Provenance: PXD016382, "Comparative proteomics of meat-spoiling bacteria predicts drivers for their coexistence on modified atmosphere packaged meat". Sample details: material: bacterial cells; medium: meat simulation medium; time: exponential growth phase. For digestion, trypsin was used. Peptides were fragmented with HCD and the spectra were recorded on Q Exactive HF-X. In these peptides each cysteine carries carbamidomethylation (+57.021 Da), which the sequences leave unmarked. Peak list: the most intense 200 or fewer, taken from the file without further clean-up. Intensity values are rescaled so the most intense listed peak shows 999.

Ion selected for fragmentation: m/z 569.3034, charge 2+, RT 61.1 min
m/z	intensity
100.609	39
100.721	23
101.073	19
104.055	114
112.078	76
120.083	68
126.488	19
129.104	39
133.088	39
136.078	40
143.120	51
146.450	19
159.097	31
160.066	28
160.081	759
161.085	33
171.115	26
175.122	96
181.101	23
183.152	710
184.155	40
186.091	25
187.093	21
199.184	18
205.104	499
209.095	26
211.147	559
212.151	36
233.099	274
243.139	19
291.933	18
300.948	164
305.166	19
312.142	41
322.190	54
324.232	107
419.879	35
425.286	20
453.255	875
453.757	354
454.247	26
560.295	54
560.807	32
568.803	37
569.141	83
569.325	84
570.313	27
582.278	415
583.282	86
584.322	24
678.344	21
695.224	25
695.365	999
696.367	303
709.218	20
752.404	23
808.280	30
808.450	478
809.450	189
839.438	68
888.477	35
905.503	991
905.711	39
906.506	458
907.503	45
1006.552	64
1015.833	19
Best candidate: MTPLLEMFR
Reliability: high, 99%
Mods: none; Molecular formula: C51H84N12O13S2; Calculated mass: 1136.5722 Da; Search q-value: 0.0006; Measured neutral mass: 1136.592 Da; Residues the ladder does not order: E6-M7
Marked peaks: 104.055 M immonium, 120.083 F immonium, 175.122 y1, 183.152 int. PL-CO, 184.155 int. PL-CO 13C, 205.104 a2, 211.147 int. PL, 212.151 int. PL 13C, 233.099 b2, 243.139 int. LE, 305.166 y2-NH3, 312.142 b3-H2O, 322.190 y2, 324.232 int. PLL, 453.255 y7^2, 453.757 y7^2 13C, 560.295 precursor-H2O^2, 582.278 y4, 583.282 y4 13C, 584.322 int. PLLEM, 695.365 y5, 696.367 y5 13C, 808.450 y6, 809.450 y6 13C, 888.477 y7-NH3, 905.503 y7, 906.506 y7 13C, 907.503 y7 13C2, 1006.552 y8